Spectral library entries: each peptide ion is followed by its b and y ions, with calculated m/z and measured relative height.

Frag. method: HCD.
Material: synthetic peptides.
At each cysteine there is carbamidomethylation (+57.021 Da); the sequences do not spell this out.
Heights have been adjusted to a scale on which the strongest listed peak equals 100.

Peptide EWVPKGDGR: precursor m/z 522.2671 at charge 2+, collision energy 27
175.119 2 y1
232.140 20 y2
266.646 1 y5(2+)
315.172 26 y6(2+)
316.129 40 b2
347.167 1 y3
364.706 14 y7(2+)
404.189 5 y4
415.198 8 b3
457.746 6 y8(2+)
512.250 1 b4
532.284 4 y5
629.337 100 y6
728.405 12 y7
812.394 7 b7
914.484 1 y8

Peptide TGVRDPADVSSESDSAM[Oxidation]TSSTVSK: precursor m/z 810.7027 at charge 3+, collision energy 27
147.113 12 y1
234.145 50 y2
333.213 16 y3
406.698 40 b8(2+)
414.246 3 b4
428.708 5 y8(2+)
434.261 9 y4
456.233 32 b9(2+)
464.226 3 y9(2+)
499.749 22 b10(2+)
507.742 4 y10(2+)
521.293 26 y5
529.273 18 b5
543.265 3 b11(2+)
607.786 11 b12(2+)
608.325 29 y6
608.772 4 y12(2+)
651.302 13 b13(2+)
697.363 14 b7
708.815 14 b14(2+)
709.373 52 y7
716.809 5 y14(2+)
752.332 12 b15(2+)
760.325 4 y15(2+)
787.850 4 b16(2+)
812.390 100 b8
856.408 50 y8
861.368 10 b17(2+)
902.891 5 y18(2+)
911.458 83 b9
927.445 43 y9
998.490 49 b10
1014.477 49 y10
1085.522 16 b11
1129.504 31 y11
1214.565 25 b12
1216.536 49 y12
1301.597 11 b13
1345.579 15 y13
1416.624 12 b14
1432.611 11 y14
1519.643 11 y15

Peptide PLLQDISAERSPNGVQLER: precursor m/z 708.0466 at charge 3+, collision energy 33
175.119 14 y1
211.144 63 b2
304.162 1 y2
324.228 13 b3
417.246 1 y3
452.287 5 b4
456.749 1 y8(2+)
545.304 2 y4
562.309 1 b10(2+)
567.314 9 b5
578.315 10 y10(2+)
605.825 1 b11(2+)
642.836 4 y11(2+)
678.355 7 y12(2+)
701.394 2 y6
721.871 34 y13(2+)
778.413 47 y14(2+)
815.437 2 y7
835.926 50 y15(2+)
853.447 3 b16(2+)
899.956 63 y16(2+)
912.490 7 y8
956.498 100 y17(2+)
999.522 5 y9
1013.040 31 y18(2+)

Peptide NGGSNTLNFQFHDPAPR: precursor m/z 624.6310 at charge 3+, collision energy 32
172.072 17 b2
175.119 3 y1
229.093 6 b3
272.172 5 y2
316.125 4 b4
343.209 1 y3
346.677 4 y6(2+)
420.212 3 y7(2+)
440.262 100 y4
484.241 3 y8(2+)
555.289 9 y5
557.775 10 y9(2+)
614.797 23 y10(2+)
671.339 17 y11(2+)
692.347 13 y6
721.862 12 y12(2+)
778.884 7 y13(2+)
822.400 7 y14(2+)
839.416 14 y7
849.387 1 b16(2+)
850.911 6 y15(2+)
879.421 6 y16(2+)
967.474 11 y8
1114.543 9 y9
1228.586 7 y10